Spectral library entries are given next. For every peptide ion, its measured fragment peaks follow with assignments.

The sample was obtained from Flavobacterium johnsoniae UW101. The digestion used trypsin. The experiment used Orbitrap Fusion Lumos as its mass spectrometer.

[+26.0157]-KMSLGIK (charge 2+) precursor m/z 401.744
101.070[286]  102.054[233]  110.096[133]  127.122[303] [a1]  129.101[654] [y1-H2O]  130.085[999] [y1-NH3]  141.065[119]  143.117[109]  147.112[926] [y1]  155.117[221] [b1]
171.075[123]  175.118[501]  181.059[105]  186.086[424]  187.070[197]  189.086[119]  199.070[145]  202.106[212]  216.097[108]  238.081[181]
241.135[158]  273.118[118]  283.102[137]  286.156[110] [b2]  309.118[526]  317.217[107] [y3]  327.128[336]  356.162[187] [b3-NH3]  366.138[111]  384.149[254]
393.230[275] [p-NH3++]  469.244[107] [b4-NH3]  517.332[172] [y5]  526.267[837] [b5-NH3]  542.261[163]  543.293[213] [b5]  611.353[111]  628.379[102] [a6]  648.371[151] [y6]  656.376[126] [b6]
Estimated probability: 90%